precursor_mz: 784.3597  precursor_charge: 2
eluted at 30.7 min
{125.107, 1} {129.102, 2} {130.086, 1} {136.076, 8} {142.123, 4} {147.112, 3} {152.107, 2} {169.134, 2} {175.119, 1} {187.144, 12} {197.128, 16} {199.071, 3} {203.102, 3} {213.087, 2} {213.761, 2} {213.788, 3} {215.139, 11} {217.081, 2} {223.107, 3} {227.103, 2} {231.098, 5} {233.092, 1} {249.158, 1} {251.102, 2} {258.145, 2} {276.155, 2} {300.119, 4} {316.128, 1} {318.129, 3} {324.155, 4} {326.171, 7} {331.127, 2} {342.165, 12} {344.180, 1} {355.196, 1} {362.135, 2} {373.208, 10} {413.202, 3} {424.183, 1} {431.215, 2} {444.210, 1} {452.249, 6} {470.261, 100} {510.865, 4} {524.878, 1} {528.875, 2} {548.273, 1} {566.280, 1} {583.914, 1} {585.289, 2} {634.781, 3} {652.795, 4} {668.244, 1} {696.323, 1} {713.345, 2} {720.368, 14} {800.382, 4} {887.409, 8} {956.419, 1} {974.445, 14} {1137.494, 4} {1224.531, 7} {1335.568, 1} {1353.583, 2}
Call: LTESYSSSQDPPEK, 99%
Mods: none | Intensity explained: 80% | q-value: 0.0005 | Precursor neutral mass: 1566.705 Da | Order not shown by the fragments: L1-T2
Peak annotations:
129.10 y1-H2O
130.09 y1-NH3
136.08 imm(Y)
147.11 y1
187.14 a2
197.13 b2-H2O
199.07 internal ES-H2O
203.10 internal TE-CO
213.09 internal DP
215.14 b2
217.08 internal ES
223.11 internal SY-CO
227.10 internal PE
231.10 internal TE
233.09 internal SY-H2O
251.10 internal SY
258.15 y2-H2O
276.16 y2
300.12 internal TES-H2O
318.13 internal TES
324.16 internal PPE
326.17 b3-H2O
331.13 internal SQD
344.18 b3
355.20 y3-H2O
373.21 y3
413.20 b4-H2O
431.22 b4
444.21 y8++
452.25 y4-H2O
470.26 y4
585.29 y5
696.32 y6-NH3
713.35 y6
800.38 y7
887.41 y8
956.42 y9-H2O
974.45 y9
1137.49 y10
1224.53 y11
1335.57 y12-H2O
1353.58 y12

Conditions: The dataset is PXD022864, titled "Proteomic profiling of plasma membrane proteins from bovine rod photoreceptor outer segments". The study's record names Bos taurus and Mus musculus. Conditions of this sample: material: retina serial section; section number: 4. Proteins were subjected to digestion with trypsin. How were the spectra acquired? On Q Exactive HF, using HCD.